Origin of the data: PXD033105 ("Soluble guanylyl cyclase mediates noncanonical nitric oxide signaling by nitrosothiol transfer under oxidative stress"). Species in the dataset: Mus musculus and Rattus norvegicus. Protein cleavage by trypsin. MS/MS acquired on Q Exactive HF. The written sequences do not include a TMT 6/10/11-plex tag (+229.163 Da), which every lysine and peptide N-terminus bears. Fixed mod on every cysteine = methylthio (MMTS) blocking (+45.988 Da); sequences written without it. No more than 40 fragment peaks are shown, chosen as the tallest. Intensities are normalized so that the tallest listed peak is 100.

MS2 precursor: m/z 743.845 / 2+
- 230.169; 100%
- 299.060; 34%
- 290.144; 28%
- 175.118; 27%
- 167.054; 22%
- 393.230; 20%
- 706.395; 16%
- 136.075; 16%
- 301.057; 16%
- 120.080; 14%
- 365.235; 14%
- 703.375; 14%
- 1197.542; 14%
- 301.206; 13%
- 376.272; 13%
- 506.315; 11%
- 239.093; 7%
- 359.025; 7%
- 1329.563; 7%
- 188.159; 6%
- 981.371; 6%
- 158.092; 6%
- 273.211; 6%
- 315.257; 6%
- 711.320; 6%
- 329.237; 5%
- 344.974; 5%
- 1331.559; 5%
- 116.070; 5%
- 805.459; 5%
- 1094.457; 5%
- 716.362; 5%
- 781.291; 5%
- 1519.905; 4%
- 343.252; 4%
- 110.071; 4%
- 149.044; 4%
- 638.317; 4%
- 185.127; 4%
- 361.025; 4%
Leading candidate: YLAEVACGDDR (prob. 99%)
Modified residues: only the fixed ones
Calculated mass: 1485.6795 Da
Intensity explained: 55%
Bonds covered: 6 of 10
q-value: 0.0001
Measured neutral mass: 1485.675 Da
Identified fragments: 136.075 (Y immonium), 158.092 (y1-NH3+), 175.118 (y1+), 230.169 (cleaved tag), 290.144 (y2+), 365.235 (a1+), 393.230 (b1+), 506.315 (b2+), 706.395 (b4+), 781.291 (y7+), 805.459 (b5+), 981.371 (y9+), 1094.457 (y10+), 1197.542 (b9+)